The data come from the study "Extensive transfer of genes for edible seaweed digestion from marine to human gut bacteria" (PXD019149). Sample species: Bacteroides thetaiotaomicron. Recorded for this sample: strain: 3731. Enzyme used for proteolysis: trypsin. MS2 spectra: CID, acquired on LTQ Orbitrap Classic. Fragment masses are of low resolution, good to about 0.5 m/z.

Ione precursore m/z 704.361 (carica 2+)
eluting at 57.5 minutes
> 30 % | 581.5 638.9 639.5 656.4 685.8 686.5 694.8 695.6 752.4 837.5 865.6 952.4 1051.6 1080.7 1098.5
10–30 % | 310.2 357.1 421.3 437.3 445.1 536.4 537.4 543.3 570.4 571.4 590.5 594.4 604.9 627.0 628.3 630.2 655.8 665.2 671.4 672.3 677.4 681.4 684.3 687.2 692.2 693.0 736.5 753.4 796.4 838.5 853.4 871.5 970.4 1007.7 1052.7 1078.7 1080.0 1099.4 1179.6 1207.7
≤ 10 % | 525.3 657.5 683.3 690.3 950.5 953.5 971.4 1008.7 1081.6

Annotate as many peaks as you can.
p-H2O(2+) at 695.6, y7 at 752.4, y11(2+) at 638.9, b10 at 1098.5, b5 at 656.4, y9 at 1051.6, y8 at 865.6, b10-H2O at 1080.7, b9 at 970.4, b4 at 543.3, y6-H2O at 677.4, y2 at 310.2, y7 iso1 at 753.4, y10(2+) at 590.5, y5 at 594.4, y10 at 1179.6, b8 at 871.5, b10 iso1 at 1099.4, b8-H2O at 853.4, y9 iso1 at 1052.7, y4 at 537.4, b7-H2O at 796.4, a5 at 628.3, b3 at 357.1, b4-H2O at 525.3, b5 iso1 at 657.5, b10-H2O iso1 at 1081.6, b9 iso1 at 971.4

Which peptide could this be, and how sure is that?
MPQWLGTGVQKY (very high)